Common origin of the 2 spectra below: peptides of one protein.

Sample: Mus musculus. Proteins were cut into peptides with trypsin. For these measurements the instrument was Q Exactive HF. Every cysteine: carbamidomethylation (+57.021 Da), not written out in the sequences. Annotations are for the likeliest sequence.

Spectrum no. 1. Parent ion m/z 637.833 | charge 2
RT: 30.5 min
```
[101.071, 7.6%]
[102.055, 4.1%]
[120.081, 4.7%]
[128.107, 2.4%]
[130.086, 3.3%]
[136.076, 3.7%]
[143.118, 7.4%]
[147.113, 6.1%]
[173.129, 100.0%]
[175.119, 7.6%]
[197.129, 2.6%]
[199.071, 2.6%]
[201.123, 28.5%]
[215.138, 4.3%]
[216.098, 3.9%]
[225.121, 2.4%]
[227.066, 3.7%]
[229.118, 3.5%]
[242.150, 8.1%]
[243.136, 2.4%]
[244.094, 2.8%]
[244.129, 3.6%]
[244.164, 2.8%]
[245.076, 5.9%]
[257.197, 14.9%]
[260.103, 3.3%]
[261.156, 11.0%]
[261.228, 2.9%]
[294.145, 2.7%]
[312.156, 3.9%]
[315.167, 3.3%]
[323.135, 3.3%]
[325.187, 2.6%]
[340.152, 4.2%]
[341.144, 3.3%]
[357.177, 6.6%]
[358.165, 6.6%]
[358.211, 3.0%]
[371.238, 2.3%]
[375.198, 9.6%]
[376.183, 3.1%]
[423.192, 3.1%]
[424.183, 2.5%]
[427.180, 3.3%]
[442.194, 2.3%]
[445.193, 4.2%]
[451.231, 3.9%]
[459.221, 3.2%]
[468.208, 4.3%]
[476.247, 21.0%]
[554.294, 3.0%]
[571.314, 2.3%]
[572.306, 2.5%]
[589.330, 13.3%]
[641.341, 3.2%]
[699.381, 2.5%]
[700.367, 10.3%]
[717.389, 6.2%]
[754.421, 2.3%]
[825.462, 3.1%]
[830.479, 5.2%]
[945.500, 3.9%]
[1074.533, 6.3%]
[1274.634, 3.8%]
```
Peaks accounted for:
Imm-Q	101.071
y1-NH3	130.086
y1	147.113
a2	173.129
LT-H2O internal	197.129
b2	201.123
LT internal	215.138
TN internal	216.098
DL internal	229.118
LQ internal	242.150
LQ(deam) internal	243.136
y2-NH3	244.129
Q(deam)D internal	245.076
y2	261.156
b3-H2O	312.156
DLQ internal	357.177
y3	375.198
b4-H2O	427.180
b4	445.193
y4-NH3	459.221
y4	476.247
y5-H2O	571.314
y5-NH3	572.306
y5	589.330
y6-H2O	699.381
y6-NH3	700.367
y6	717.389
y7	830.479
y8	945.500
y9	1074.533
Best hit: SLQ(deam)DLQLTNNK, probability 99%

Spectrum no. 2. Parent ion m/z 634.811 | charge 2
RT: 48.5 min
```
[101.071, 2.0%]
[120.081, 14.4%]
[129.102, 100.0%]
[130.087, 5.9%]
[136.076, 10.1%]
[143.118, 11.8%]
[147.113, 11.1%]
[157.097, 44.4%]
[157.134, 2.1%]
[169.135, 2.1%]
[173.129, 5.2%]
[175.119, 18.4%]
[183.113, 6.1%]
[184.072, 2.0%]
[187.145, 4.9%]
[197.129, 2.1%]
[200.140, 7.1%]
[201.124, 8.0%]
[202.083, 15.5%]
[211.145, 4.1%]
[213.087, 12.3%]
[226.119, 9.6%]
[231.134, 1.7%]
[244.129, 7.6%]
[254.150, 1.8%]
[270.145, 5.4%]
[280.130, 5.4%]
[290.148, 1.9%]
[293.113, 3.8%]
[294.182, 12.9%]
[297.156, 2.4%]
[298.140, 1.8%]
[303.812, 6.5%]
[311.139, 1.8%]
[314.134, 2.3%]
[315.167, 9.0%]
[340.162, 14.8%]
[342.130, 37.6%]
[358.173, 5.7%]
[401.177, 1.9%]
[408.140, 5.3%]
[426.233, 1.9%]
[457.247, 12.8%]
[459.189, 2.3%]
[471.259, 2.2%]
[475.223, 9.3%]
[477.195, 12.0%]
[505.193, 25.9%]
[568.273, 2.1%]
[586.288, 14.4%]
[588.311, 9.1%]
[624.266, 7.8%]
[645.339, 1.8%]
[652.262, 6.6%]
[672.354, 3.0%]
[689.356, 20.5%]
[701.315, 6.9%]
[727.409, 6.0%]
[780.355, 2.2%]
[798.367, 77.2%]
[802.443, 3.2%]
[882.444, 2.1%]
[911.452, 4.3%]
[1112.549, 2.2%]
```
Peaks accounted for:
Imm-F	120.081
a1	129.102
y1-NH3	130.087
Imm-Y	136.076
y1	147.113
b1	157.097
SN-H2O internal	184.072
SN internal	202.083
IP internal	211.145
PD internal	213.087
b2-H2O	226.119
b2	244.129
EY internal	293.113
y2	294.182
SNI-H2O internal	297.156
YF internal	311.139
SNI internal	315.167
b3-H2O	340.162
PDE internal	342.130
b3	358.173
DEY internal	408.140
y3	457.247
b4	471.259
PDEY internal	505.193
y4-H2O	568.273
y4	586.288
PDEYF internal	652.262
y5	701.315
y6-H2O	780.355
y6	798.367
y7	911.452
Best hit: (carb)-ISNIPDEYFK, probability 90%

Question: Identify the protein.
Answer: Lumican (Lum, P51885).

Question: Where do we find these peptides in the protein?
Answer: SLQDLQLTNNK (138-148), ISNIPDEYFK (217-226).

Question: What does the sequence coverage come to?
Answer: 6% (21 of 338 residues).